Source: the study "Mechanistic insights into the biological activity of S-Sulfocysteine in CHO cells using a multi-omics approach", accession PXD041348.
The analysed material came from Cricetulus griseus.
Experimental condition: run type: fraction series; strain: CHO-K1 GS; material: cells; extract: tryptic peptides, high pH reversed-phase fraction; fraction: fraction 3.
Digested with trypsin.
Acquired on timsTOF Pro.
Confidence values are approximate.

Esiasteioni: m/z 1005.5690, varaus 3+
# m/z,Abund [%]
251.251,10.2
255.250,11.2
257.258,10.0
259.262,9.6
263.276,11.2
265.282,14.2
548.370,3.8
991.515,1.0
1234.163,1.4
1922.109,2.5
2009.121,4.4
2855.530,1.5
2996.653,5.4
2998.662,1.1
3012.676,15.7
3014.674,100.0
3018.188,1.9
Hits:
1. [TMTpro]-AMLENQTPELFQDVNK[TMTpro]PK[TMTpro] (prob. 0.60)
Fragment annotation:
548.370	y_2
991.515	b_6
1234.163	b_16^2+
3014.674	p